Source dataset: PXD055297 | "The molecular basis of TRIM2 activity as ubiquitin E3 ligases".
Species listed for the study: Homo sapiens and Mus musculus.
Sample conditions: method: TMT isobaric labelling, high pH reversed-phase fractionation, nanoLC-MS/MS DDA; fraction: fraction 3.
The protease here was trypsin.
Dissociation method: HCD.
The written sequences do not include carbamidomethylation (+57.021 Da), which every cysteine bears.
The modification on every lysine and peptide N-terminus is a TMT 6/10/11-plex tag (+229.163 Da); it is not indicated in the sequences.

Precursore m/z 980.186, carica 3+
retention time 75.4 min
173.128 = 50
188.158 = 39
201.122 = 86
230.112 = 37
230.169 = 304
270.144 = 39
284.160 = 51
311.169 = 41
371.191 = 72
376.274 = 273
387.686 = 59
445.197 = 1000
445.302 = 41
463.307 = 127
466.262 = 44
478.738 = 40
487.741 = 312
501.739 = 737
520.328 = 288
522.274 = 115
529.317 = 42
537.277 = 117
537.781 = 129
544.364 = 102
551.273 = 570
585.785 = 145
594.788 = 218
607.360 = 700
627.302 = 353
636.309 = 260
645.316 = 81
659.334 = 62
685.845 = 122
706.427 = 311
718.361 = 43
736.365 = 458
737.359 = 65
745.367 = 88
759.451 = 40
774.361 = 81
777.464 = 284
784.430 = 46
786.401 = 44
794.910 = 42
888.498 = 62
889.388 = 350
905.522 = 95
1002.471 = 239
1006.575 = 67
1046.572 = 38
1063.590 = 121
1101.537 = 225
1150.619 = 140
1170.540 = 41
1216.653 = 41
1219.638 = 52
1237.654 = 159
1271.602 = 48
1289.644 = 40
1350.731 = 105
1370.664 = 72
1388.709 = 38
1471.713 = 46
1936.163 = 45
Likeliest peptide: YEHDDIVSTVTVLSSGTQAVSGSK
Certainty: confident, 99%
Explained intensity: 82%
Bonds covered: 21 of 23
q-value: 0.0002
Protein match: Methylosome protein WDR77 (Wdr77, Q99J09)
Organism: Mus musculus
Stretches of unproven order: Y1-E2, V10-T11
Assigned peaks: {"173.128": "TV-CO internal", "201.122": "TV internal", "230.112": "TQ internal", "230.169": "intact tag", "376.274": "y1", "387.686": "b4^2", "445.197": "b5^2", "463.307": "y2", "501.739": "b6^2", "520.328": "y3", "522.274": "b2", "551.273": "b7^2", "585.785": "b8-H2O^2", "594.788": "b8^2", "607.360": "y4", "636.309": "b9-H2O^2", "645.316": "b9^2", "659.334": "b3", "685.845": "b10-H2O^2", "706.427": "y5", "736.365": "b11-H2O^2", "745.367": "b11^2", "759.451": "y6-H2O", "774.361": "b4", "777.464": "y6", "794.910": "b12^2", "888.498": "y7-NH3", "889.388": "b5", "905.522": "y7", "1002.471": "b6", "1006.575": "y8", "1046.572": "y9-NH3", "1063.590": "y9", "1101.537": "b7", "1150.619": "y10", "1219.638": "y11-H2O", "1237.654": "y11", "1271.602": "b9-H2O", "1350.731": "y12", "1370.664": "b10-H2O", "1471.713": "b11-H2O"}